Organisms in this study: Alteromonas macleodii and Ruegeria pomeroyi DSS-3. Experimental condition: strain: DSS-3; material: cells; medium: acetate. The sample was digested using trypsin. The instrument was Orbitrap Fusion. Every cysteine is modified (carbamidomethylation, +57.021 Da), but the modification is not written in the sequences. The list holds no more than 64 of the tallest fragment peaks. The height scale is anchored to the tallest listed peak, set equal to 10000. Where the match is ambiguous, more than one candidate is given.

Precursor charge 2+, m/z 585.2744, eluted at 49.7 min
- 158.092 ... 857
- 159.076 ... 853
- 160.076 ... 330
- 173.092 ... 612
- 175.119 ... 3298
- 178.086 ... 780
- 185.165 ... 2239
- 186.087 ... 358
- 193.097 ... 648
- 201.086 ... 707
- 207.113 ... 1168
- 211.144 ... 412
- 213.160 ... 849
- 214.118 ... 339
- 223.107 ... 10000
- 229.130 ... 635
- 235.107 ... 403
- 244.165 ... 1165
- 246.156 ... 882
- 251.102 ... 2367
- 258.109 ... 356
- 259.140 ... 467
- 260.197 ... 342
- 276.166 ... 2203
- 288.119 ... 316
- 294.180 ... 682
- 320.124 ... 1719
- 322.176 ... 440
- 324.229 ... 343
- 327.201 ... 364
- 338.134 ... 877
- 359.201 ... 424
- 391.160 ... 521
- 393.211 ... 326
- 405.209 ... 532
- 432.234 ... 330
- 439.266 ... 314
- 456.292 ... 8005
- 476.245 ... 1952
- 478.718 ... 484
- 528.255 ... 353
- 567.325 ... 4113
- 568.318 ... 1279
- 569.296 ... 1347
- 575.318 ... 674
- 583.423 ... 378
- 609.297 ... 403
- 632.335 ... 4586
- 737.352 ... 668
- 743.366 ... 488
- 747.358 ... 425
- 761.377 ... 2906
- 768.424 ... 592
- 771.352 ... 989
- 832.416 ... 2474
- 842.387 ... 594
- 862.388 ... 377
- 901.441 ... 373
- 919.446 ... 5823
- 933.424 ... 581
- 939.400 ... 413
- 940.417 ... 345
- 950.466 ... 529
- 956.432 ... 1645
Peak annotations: 158.092 is y1-NH3, 159.076 is int. SA, 173.092 is int. AE-CO, 175.119 is y1, 201.086 is int. AE, 223.107 is a2, 251.102 is b2, 258.109 is int. AEG, 259.140 is y2-NH3, 276.166 is y2, 288.119 is int. SAE, 320.124 is b3-H2O, 338.134 is b3, 391.160 is b4-H2O, 405.209 is y3, 476.245 is y4, 575.318 is y5, 632.335 is y6, 743.366 is y7-H2O, 761.377 is y7, 832.416 is y8, 901.441 is y9-H2O, 919.446 is y9
Candidate sequences: {"SYSAEGVAETR": "almost certain"}
Modifications: none; Calculated mass: 1168.5360 Da; Backbone bonds with an ion: 9 of 10; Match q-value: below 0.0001; Source protein: Cyclic nucleotide-binding protein (SPO0395, Q5LWE7); Position in protein: 65-75; Residues the ladder does not order: S1-Y2
Further peaks fit a co-eluting peptide: LVNASDHWAR, charge 2, m/z 584.80; its peaks: 213.160 is b2, 246.156 is y2, 327.201 is b3, 432.234 is y3, 569.296 is y4, 737.352 is b7, 771.352 is y6, 842.387 is y7, 956.432 is y8